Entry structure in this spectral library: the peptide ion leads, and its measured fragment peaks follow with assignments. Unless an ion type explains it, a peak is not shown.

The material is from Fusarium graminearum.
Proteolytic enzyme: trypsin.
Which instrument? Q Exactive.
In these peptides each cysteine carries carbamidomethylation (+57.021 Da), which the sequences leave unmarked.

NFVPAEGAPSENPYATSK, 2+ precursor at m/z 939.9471
141.103	10	int PA-CO
169.098	21	int PA
189.088	3	int TS
199.072	4	int SE-H2O
217.080	4	int SE
234.124	72	a2
234.145	4	y2
245.092	6	b2-NH3
258.109	5	int AEG
262.119	65	b2
268.165	4	int VPA
298.140	21	int PAE
335.193	9	y3
343.177	12	b3-H2O
344.160	11	b3-NH3
355.162	12	int PAEG
361.188	65	b3
397.207	6	int VPAE
406.231	8	y4
426.199	25	int PAEGA
428.178	10	int PSEN
433.210	2	int PYAT
547.263	8	y10 2+
648.336	4	y6-H2O
666.348	35	y6
750.849	3	y15-H2O 2+
751.356	5	y15-H2O 2+ M+1
759.858	16	y15 2+
780.391	15	y7
809.391	3	y16 2+
809.896	3	y16 2+ M+1
909.435	5	y8
996.466	5	y9
1075.502	6	y10-H2O
1093.520	100	y10
1164.549	9	y11
1221.575	24	y12
1350.625	11	y13
1421.663	8	y14
1501.696	5	y15-NH3
1518.710	74	y15
Match probability: 99%

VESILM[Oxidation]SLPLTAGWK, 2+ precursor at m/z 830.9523
129.066	2	int AG
129.103	5	y1-H2O
130.086	5	y1-NH3
147.113	7	y1
159.092	9	immonium W
197.129	3	int LT-H2O
199.072	4	int ES-H2O
199.182	4	int IL-CO
201.124	31	a2
215.140	5	int LT
217.081	3	int ES
227.177	4	int IL
229.119	36	b2
235.075	3	int M[Oxidation]S
261.128	9	int LM[Oxidation]
294.182	4	int PLT-H2O
296.197	5	int SIL-H2O
298.140	46	b3-H2O
312.192	6	int PLT
314.208	7	int SIL
316.151	47	b3
330.152	8	int LM[Oxidation]S-H2O
333.192	7	y2
348.158	8	int LM[Oxidation]S
374.214	3	int ILM[Oxidation]
383.230	13	int PLTA
390.216	15	y3
401.240	8	a4
411.224	22	b4-H2O
429.235	7	b4
440.252	3	int PLTAG
443.238	13	y4-H2O
461.249	19	y4
524.311	4	b5-H2O
562.300	21	y5
754.427	5	y7-H2O
772.437	100	y7
885.518	18	y8
954.552	5	y9-H2O
972.557	48	y9
1055.592	24	y10-CH4SO
1119.586	31	y10
1168.681	25	y11-CH4SO
1232.667	23	y11
1345.759	4	y12
Match probability: 99%

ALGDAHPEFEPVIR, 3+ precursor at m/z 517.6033
110.072	24	immonium H
120.081	3	immonium F
157.134	43	a2
169.134	1	int PV-CO
175.119	6	y1
181.109	5	int AH-CO
185.129	8	b2
197.129	1	int PV
199.108	2	int PE-CO
209.104	10	int AH
227.103	4	int PE
235.119	2	int HP
271.176	1	y2-NH3
324.133	1	int DAH
374.171	4	int PEF
381.152	18	int GDAH
467.299	3	y4-NH3
484.326	19	y4
493.770	5	y8 2+
503.215	3	int PEFE
553.293	5	y9-H2O 2+
562.299	4	y9 2+
597.816	3	y10 2+
613.367	3	y5
655.332	1	y11 2+
683.842	16	y12 2+
699.338	2	int PEFEPV
740.389	3	y13 2+
760.437	11	y6
889.480	7	y7
969.510	2	y8-NH3
986.533	100	y8
Match probability: 99%

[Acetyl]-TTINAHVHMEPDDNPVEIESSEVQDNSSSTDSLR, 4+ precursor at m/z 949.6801
286.103	7	int ESS-H2O
288.204	5	y2
304.115	3	int ESS
326.171	16	int PVE
340.188	5	b3-H2O
372.179	3	int EIE
375.237	24	y3
403.185	3	int SSEV
433.156	4	int ESSE
439.258	3	int PVEI
440.214	3	int NPVE
442.160	10	int PDDN
472.240	4	b4
490.263	7	y4
539.213	3	int PDDNP
543.279	3	b5
568.301	3	int PVEIE
588.775	6	b10 2+
591.313	11	y5
596.268	12	y11-H2O 2+
605.271	6	y11 2+
646.289	3	y12-NH3 2+
648.292	8	b17 3+
678.346	24	y6
680.338	7	b6
694.816	3	b12 2+
695.322	4	b12 2+ M+1
752.332	8	b13 2+
752.840	10	b13 2+ M+1
765.377	32	y7
779.416	9	b7
800.356	5	b14-H2O 2+
800.843	12	b14-NH3 2+
809.354	100	b14 2+
852.406	28	y8
857.880	21	b15 2+
898.901	6	b16-NH3 2+
907.416	27	b16 2+
916.464	8	b8
962.942	4	b17-H2O 2+
963.425	13	b17-NH3 2+
966.450	34	y9
971.936	77	b17 2+
1019.966	5	b18-NH3 2+
1028.474	14	b18 2+
1047.496	9	b9
1063.472	4	y10-H2O
1064.452	13	y10-NH3
1081.479	54	y10
1093.003	11	b19 2+
1127.512	6	b20-H2O 2+
1136.507	3	b20 2+
1171.506	3	b21-NH3 2+
1176.546	37	b10
1191.526	9	y11-H2O
1192.512	28	y11-NH3
1209.538	54	y11
1235.551	8	b22-H2O 2+
1244.558	7	b22 2+
1291.584	4	y12-NH3
1308.609	25	y12
1388.629	3	b12
1437.657	8	y13
1503.652	7	b13
1524.670	4	y14
1594.679	4	y15-NH3
1611.709	7	y15
1617.702	19	b14
1942.876	3	b17
Match probability: 99%